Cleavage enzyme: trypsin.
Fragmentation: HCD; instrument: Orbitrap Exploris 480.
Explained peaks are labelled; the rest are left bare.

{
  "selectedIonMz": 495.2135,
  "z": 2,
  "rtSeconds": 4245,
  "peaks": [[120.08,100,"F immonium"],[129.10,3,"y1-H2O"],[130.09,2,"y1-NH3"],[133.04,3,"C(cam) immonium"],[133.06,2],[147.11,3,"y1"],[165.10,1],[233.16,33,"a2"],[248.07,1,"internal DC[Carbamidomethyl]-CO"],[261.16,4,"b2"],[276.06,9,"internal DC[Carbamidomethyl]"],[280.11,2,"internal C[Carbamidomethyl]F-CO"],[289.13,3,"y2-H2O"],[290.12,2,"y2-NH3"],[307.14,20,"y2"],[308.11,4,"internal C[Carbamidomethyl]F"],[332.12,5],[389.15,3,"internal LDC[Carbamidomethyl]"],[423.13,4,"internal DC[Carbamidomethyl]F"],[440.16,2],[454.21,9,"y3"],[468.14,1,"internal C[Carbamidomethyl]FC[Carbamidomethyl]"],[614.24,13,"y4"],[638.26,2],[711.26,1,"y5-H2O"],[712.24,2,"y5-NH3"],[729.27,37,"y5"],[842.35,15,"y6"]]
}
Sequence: FLDC[Carbamidomethyl]FC[Carbamidomethyl]K
Estimated probability: 0.99
Also possible: none close
Calculated mass: 988.4147 Da
Precursor mass error: -2.2 ppm
Share of listed intensity explained: 96%
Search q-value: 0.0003
Measured neutral mass: 988.412 Da
Termini: one end was not made by the enzyme
Order not fixed by the main ion series: none